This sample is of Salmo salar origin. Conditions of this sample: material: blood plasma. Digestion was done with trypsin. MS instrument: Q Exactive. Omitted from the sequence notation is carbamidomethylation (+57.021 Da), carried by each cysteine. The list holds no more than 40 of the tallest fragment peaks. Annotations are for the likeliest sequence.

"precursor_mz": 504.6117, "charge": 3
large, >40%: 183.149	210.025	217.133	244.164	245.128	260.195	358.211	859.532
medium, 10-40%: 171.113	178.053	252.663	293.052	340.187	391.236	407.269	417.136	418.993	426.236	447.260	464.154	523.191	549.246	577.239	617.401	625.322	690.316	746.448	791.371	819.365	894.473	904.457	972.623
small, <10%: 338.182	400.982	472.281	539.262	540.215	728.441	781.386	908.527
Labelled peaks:
y2: 260.20
y3: 407.27
y4^2: 252.66
y5: 617.40
y6: 746.45
y7: 859.53
y8: 972.62
b5: 540.22
y6-H2O: 728.44
b5-NH3: 523.19
SHI internal: 338.18
ELP internal: 340.19
LPF internal: 358.21
Sequences that fit:
#1 NSNSHIIELPFIK, secure, 99%
Mods: none | Molecular formula: C69H110N18O20 | Theoretical neutral mass: 1510.8144 Da | Precursor mass error: -0.7 ppm | Explained intensity: 35% | Backbone bonds with an ion: 7 of 12